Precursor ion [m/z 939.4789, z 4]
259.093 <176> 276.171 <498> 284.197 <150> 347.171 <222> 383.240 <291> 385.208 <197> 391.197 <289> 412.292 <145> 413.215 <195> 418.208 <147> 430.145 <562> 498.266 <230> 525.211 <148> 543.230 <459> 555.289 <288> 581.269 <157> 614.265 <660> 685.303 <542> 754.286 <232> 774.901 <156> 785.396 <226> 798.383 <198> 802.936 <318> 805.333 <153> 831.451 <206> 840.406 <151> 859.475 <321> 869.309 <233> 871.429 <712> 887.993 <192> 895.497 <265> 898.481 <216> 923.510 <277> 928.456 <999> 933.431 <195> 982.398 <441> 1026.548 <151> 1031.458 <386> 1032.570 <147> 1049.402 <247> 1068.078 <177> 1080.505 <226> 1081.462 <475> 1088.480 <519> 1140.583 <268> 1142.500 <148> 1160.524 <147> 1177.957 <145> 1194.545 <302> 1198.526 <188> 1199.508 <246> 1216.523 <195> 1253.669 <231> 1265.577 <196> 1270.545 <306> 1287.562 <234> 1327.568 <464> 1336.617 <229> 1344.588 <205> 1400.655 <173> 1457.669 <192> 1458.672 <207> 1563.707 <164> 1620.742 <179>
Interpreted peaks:
| m/z | ion |
|---|---|
| 383.240 | y3 |
| 498.266 | y4 |
| 871.429 | y7 |
| 1031.458 | y8 |
| 1287.562 | y10 |
| 1400.655 | y11 |
| 1563.707 | y12 |
| 276.171 | b2 |
| 391.197 | b3 |
| 933.431 | b8 |
| 1080.505 | b9 |
| 774.901 | b13²⁺ |
| 831.451 | b14²⁺ |
| 887.993 | b15²⁺ |
| 923.510 | b16²⁺ |
| 1032.570 | b18²⁺ |
| 1142.500 | y9-NH3 |
| 1270.545 | y10-NH3 |
| 284.197 | internal ALV |
| 347.171 | internal FAQ |
| 418.208 | internal AFAQ |
Proposed sequence: FKDLGEENFK(+57.02)ALVLIAFAQYLQQC(+57.02)PFEDHVK, probability 0.20; FKDLGEENFKALVLIAFAQYLQQC(+57.02)PFE(+57.02)DHVK, probability 0.10; FKDLGEENFKALVLIAFAQYLQQC(+57.02)PFED(+57.02)HVK, probability 0.05

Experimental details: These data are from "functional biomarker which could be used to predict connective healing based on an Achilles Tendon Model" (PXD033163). The sample originates from Homo sapiens. Experimental condition: material: Achilles tendon biopsy; clinical group: acute Achilles tendon rupture; method: C18 nanoLC, Q Exactive HF, data-dependent HCD. Proteins were cut into peptides with trypsin. These are HCD spectra.